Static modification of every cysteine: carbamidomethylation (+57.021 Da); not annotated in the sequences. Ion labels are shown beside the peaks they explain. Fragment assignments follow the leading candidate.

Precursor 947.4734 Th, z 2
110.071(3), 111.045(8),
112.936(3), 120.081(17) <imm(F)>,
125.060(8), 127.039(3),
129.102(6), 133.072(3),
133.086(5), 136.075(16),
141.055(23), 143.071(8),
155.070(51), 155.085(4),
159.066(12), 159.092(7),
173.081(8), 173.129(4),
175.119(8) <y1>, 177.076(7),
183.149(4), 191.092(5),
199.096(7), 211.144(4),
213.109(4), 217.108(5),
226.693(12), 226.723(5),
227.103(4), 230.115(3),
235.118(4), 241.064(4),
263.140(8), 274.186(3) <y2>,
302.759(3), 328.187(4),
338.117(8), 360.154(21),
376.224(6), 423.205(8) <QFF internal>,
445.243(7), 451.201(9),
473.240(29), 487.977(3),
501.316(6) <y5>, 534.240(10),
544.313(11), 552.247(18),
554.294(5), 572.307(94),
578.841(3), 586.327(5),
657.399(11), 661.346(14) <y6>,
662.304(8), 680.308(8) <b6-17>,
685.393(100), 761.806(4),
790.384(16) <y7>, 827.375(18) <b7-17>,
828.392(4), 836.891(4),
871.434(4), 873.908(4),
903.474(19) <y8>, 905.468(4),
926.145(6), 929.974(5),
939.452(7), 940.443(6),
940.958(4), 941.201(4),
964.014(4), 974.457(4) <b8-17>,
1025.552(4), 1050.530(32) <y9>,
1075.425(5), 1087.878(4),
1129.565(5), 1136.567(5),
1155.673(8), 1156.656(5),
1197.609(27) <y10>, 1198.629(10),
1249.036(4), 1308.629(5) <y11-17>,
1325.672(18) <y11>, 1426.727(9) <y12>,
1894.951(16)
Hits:
1. CPPLTQFFLECGGLVR, probability 0.99
PTMs: only the fixed ones | Molecular formula: C85H132N22O23S2 | Intensity explained: 23% | Source protein: Ubiquitin carboxyl-terminal hydrolase 20 (USP20, Q9Y2K6) | Location: 166-181 | Peptide ends: one end was not made by the enzyme | Residues whose order the peaks leave open: C1-L4, G12-L14

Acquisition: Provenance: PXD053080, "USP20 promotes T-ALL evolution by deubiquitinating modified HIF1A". Sample species: Homo sapiens. The study asks which substrates the deubiquitinase USP20 binds in T-cell acute lymphoblastic leukemia, with HIF1A as the candidate. The sample was digested using trypsin. Acquisition instrument: Orbitrap Exploris 480. The software merged each recognised isotope cluster into one peak at charge 1.